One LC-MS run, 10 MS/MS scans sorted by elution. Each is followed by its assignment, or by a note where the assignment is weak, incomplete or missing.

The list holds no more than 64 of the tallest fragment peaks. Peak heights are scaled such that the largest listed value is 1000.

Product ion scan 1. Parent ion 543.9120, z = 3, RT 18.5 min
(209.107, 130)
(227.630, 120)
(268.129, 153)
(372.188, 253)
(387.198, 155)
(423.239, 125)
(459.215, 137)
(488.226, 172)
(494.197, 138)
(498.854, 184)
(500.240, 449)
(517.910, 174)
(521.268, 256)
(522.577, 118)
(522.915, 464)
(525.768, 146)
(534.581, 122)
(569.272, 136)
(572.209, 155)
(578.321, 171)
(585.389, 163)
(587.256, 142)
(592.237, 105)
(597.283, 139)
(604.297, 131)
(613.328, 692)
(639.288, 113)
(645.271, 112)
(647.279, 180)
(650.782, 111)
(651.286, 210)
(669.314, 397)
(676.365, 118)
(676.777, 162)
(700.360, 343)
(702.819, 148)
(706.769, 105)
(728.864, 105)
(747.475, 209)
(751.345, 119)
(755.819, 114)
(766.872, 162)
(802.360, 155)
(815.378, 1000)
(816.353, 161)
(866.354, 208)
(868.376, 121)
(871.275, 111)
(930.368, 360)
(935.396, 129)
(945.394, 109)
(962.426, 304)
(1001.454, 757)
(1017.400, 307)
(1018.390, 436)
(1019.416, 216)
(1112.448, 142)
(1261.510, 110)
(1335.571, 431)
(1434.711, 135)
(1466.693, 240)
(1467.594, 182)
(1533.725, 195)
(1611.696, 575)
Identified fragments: [(372.188, "b3"), (500.240, "b4"), (521.268, "y4"), (522.577, "prec-64^3+"), (613.328, "b5"), (676.777, "b11-17^2+"), (700.360, "b6"), (751.345, "y6-64"), (815.378, "b7"), (930.368, "y7"), (1017.400, "y8")]
Proposed sequence: NKEQLSDMM[Dioxidation]M[Oxidation]INK [0.50]; NKEQLSDM[Dioxidation]MM[Oxidation]INK [0.35]
Organism: Homo sapiens

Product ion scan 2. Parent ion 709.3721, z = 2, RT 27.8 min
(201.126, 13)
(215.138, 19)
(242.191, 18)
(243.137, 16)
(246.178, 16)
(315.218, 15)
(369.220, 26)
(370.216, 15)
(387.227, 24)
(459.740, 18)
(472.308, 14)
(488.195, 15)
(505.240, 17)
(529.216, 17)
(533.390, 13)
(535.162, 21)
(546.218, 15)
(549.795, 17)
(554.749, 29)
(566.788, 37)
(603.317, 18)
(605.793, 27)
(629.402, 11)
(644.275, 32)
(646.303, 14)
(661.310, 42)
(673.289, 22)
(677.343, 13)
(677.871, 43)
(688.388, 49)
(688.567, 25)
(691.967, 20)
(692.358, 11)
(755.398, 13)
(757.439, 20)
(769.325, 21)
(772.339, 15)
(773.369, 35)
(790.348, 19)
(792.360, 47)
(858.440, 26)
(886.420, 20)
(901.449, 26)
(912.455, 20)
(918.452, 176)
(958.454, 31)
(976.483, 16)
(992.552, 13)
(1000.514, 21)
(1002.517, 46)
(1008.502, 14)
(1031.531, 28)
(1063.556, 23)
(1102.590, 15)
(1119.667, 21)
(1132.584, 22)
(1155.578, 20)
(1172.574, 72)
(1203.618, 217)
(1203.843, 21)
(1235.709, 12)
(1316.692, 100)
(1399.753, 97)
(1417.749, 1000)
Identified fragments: [(215.138, "b2"), (246.178, "y2"), (369.220, "b4-18"), (370.216, "b7-18^2+"), (387.227, "b4"), (566.788, "y10^2+"), (644.275, "y6-17"), (661.310, "y6"), (757.439, "b7"), (772.339, "y7-18"), (790.348, "y7"), (918.452, "y8"), (1000.514, "b9"), (1031.531, "y9"), (1132.584, "y10"), (1172.574, "b11"), (1203.618, "y11"), (1316.692, "y12"), (1417.749, "prec")]
Proposed sequence: TLATIKEQN[Deamidated]GDVK [0.90]; TLATIKEQ[Deamidated]NGDVK [0.05]
Molecular formula: C60H104N16O23
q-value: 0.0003
Organism: Homo sapiens

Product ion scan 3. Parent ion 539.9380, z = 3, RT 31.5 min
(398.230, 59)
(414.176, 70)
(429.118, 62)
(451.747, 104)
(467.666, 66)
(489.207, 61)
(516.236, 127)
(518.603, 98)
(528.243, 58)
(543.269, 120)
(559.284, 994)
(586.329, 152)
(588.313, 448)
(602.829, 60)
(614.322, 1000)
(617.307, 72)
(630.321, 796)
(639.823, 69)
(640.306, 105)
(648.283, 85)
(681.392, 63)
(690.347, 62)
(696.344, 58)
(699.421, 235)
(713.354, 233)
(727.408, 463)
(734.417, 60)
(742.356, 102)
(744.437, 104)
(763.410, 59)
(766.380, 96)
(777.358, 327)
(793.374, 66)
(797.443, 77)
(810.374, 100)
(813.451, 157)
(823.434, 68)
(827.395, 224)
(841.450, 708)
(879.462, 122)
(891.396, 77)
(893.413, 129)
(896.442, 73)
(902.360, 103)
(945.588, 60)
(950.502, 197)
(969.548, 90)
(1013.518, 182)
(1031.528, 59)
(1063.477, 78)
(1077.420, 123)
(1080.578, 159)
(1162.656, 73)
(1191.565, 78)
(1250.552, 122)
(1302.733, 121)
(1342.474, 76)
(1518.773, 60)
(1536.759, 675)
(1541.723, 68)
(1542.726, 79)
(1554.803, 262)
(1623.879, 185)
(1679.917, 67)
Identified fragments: [(518.603, "prec-64^3+"), (559.284, "y5"), (586.329, "a5"), (614.322, "b5"), (630.321, "y6"), (713.354, "b13-18^2+"), (727.408, "b6"), (777.358, "y7"), (813.451, "a7"), (823.434, "b7-18"), (827.395, "y8-64"), (841.450, "b7"), (891.396, "y8")]
Proposed sequence: RLQSEINM[Oxidation]AATET[Dehydrated]R [0.15]; RLQSEINM[Oxidation]AAT[Dehydrated]ETR [0.15]; RLQSEINM[Oxidation]AATE[Dehydrated]TR [0.10]

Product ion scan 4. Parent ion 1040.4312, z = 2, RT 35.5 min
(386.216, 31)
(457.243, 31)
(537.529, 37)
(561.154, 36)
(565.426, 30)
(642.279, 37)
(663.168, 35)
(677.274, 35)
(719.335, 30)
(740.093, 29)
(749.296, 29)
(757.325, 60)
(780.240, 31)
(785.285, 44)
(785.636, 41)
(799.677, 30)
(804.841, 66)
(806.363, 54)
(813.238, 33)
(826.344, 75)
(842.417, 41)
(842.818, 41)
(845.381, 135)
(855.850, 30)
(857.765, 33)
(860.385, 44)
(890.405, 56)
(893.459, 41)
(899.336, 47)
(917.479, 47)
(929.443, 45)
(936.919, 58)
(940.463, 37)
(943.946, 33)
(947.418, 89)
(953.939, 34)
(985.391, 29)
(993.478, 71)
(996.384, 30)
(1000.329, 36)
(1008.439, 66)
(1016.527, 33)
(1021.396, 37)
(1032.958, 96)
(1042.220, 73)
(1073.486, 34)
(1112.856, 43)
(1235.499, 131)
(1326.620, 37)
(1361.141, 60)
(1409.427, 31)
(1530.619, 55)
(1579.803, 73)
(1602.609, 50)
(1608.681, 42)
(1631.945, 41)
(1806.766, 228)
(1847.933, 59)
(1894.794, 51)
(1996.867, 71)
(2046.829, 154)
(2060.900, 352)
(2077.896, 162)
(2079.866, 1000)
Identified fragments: [(677.274, "y7"), (757.325, "b8"), (804.841, "y16^2+"), (845.381, "y9"), (947.418, "y19^2+"), (1008.439, "y10"), (1235.499, "b12"), (1608.681, "y16"), (1806.766, "y18"), (2079.866, "prec")]
Proposed sequence: DASPTPSTDAEYPAN[Deamidated]GSGADR [0.55]

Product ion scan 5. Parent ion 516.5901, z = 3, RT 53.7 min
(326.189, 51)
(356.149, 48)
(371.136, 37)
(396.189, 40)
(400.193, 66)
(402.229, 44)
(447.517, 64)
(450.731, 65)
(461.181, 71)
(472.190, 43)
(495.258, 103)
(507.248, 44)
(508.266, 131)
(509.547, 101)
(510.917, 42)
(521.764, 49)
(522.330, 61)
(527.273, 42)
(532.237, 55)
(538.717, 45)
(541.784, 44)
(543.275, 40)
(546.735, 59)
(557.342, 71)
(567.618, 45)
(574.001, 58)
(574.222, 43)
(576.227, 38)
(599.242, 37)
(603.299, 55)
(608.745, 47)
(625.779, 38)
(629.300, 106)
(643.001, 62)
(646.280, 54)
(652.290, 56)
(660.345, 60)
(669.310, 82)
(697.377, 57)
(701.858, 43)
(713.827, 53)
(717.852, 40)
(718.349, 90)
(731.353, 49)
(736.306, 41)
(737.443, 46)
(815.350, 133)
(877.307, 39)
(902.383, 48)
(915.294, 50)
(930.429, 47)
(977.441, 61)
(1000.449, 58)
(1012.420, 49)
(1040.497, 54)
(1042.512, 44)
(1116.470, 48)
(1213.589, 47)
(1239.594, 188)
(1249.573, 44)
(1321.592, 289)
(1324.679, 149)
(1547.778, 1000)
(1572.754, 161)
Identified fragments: [(400.193, "b6^2+"), (495.258, "prec-64^3+"), (508.266, "b4"), (510.917, "prec-17^3+"), (652.290, "y10-18^2+"), (1040.497, "y8"), (1321.592, "y10")]
Proposed sequence: LLKEYQELM[Oxidation]NVK, carrying an aluminium ion in place of three protons (+23.958 Da) at an undetermined site [0.25]

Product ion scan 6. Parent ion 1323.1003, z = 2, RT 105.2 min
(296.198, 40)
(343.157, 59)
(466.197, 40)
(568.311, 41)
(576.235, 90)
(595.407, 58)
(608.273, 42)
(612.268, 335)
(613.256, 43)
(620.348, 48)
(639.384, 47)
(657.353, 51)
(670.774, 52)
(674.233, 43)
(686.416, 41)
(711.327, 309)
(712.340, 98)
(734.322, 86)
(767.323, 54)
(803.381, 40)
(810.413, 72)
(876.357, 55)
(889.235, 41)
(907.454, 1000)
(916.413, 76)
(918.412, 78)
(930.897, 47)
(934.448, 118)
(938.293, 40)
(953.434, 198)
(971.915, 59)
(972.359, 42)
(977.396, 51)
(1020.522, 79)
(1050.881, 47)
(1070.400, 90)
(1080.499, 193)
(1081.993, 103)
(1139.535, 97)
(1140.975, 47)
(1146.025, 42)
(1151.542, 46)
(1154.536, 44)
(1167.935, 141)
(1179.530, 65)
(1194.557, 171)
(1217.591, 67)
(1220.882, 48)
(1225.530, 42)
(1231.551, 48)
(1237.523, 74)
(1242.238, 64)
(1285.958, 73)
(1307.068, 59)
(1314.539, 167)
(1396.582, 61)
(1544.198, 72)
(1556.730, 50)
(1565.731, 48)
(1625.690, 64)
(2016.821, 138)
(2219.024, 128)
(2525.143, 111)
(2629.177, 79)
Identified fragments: [(296.198, "PVV internal"), (466.197, "y5-18"), (568.311, "PVVQGS internal"), (612.268, "y6"), (711.327, "y7"), (734.322, "b6-18"), (810.413, "y8"), (907.454, "y9"), (934.448, "b8-18"), (1020.522, "y10"), (1080.499, "b9"), (1194.557, "b10"), (1396.582, "b12"), (1565.731, "y15"), (1625.690, "b14"), (2219.024, "b20")]
Proposed sequence: VWEYSSSIQNSDNDLPVVQGSSSF [0.90]
Molecular formula: C115H169N29O43
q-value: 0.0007
Organism: Homo sapiens

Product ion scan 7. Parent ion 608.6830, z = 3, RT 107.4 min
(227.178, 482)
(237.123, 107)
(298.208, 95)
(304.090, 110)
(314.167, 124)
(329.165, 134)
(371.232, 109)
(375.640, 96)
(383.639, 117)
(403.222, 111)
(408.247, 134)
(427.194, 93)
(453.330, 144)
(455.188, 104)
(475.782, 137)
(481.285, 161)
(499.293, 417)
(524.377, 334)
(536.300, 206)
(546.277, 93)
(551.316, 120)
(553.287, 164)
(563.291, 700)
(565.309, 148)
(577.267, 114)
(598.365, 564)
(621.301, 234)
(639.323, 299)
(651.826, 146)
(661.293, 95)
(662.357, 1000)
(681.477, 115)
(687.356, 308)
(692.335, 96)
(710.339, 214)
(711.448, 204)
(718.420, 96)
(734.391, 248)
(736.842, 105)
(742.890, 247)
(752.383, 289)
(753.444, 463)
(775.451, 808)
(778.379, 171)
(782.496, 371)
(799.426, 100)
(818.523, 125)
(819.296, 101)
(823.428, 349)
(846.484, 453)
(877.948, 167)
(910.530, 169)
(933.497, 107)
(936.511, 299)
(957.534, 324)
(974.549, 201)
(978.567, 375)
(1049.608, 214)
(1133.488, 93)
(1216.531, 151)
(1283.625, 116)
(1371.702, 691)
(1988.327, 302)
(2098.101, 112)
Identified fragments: [(227.178, "b2"), (499.293, "y4-64"), (524.377, "b5"), (536.300, "y9^2+"), (546.277, "y4-17"), (563.291, "y4"), (598.365, "y5-64"), (662.357, "y5"), (711.448, "y6-64"), (734.391, "y14-17^2+"), (742.890, "y14^2+"), (753.444, "b8"), (775.451, "y6"), (799.426, "y15^2+"), (846.484, "y7"), (957.534, "y8-17"), (974.549, "y8"), (978.567, "b10"), (1049.608, "b11"), (1283.625, "y12-17"), (1371.702, "y13")]
Proposed sequence: LIILAN[Deamidated]GGPQALVQIM[Oxidation]R [0.85]
Molecular formula: C81H142N22O23S
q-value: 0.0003
Organism: Homo sapiens

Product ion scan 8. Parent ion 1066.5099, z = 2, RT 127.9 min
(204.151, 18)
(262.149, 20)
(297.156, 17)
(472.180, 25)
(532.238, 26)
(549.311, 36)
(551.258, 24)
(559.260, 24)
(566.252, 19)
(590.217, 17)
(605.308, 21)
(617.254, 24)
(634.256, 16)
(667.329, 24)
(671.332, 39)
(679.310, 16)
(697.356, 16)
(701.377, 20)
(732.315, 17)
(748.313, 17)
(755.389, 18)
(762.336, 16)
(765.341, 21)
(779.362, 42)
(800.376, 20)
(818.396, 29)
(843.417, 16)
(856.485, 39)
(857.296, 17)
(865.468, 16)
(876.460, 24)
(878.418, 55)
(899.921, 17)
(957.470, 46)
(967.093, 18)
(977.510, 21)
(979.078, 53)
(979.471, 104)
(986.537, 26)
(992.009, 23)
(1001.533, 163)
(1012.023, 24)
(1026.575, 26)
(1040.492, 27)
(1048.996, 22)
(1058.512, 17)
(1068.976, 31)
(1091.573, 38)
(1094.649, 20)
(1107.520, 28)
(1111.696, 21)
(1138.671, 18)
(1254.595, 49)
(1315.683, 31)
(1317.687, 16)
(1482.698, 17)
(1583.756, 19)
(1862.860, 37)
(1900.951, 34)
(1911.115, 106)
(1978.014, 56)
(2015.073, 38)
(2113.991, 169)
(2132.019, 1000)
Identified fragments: [(532.238, "b5-17"), (748.313, "b7-17"), (762.336, "y6-17"), (765.341, "b7"), (779.362, "y6"), (878.418, "b8"), (899.921, "y15^2+"), (979.471, "y8"), (1107.520, "y9"), (1254.595, "b11"), (1482.698, "y12"), (1583.756, "y13"), (2132.019, "prec")]
Proposed sequence: YGINTTDIFQTVDLW[Dioxidation]EGK [0.35]

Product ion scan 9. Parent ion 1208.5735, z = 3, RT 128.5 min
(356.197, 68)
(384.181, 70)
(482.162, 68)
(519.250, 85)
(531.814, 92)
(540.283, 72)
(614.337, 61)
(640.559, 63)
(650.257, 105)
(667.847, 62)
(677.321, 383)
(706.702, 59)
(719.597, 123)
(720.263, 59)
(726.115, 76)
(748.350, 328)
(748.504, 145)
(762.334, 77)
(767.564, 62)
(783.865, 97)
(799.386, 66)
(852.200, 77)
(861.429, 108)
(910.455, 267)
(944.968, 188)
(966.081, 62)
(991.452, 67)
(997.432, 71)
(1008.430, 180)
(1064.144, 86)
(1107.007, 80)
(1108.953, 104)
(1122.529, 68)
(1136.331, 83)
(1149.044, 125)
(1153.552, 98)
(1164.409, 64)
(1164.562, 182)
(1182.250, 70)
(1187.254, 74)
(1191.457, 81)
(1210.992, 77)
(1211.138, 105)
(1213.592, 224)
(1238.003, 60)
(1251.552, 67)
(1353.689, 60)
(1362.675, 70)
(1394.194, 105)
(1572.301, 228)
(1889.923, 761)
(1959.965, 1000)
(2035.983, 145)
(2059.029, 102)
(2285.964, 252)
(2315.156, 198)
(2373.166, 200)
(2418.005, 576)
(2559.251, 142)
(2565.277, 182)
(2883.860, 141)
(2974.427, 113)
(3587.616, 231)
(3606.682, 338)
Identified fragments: [(384.181, "b4-98"), (482.162, "b4"), (519.250, "y4"), (650.257, "b6"), (677.321, "y6"), (720.263, "b7-17"), (748.350, "y7"), (861.429, "y8"), (910.455, "b10-98"), (944.968, "y18^2+"), (1008.430, "b10"), (1153.552, "b12-98"), (1164.562, "y11"), (1251.552, "b12"), (1959.965, "y19"), (2059.029, "y20"), (2373.166, "y24"), (2559.251, "y25"), (2974.427, "y30")]
Proposed sequence: S[Phospho]QSVPASTGLGWGSGLVAPLQEGSIDSTLAGTQDTR [0.60]; SQS[Phospho]VPASTGLGWGSGLVAPLQEGSIDSTLAGTQDTR [0.25]
Organism: Homo sapiens

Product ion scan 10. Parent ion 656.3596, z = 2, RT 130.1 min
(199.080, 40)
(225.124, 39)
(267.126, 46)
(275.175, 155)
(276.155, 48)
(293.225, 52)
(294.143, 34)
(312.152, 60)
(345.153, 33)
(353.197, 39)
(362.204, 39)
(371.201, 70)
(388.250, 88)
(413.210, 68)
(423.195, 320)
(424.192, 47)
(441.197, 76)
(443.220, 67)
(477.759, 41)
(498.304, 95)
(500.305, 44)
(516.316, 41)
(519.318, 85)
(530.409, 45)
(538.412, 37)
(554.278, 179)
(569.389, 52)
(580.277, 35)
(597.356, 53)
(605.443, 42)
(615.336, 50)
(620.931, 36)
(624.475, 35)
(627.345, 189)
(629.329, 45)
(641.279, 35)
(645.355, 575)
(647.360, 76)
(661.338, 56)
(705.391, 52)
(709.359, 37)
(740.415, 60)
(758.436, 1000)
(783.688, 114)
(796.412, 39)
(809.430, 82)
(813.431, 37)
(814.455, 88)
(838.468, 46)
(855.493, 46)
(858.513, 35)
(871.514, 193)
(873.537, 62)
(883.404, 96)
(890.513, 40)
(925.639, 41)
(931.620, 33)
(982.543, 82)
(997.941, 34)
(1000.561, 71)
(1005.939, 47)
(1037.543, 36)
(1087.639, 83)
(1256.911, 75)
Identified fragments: [(225.124, "b2"), (275.175, "y2"), (294.143, "b3-18"), (312.152, "b3"), (371.201, "y6-17^2+"), (388.250, "y3"), (423.195, "b4-18"), (441.197, "b4"), (498.304, "y4-18"), (516.316, "y4"), (554.278, "b5"), (627.345, "y5-18"), (645.355, "y5"), (647.360, "prec-18^2+"), (740.415, "y6-18"), (758.436, "y6"), (796.412, "b7"), (871.514, "y7"), (982.543, "y8-18"), (1000.561, "y8"), (1037.543, "b9")]
Proposed sequence: [Glu->pyro-Glu]-ELSELIEQLQK [0.75]

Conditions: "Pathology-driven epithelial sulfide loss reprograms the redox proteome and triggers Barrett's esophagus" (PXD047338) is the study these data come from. The sample derives from Homo sapiens. Digestion was done with trypsin. Instrument: timsTOF Pro 2.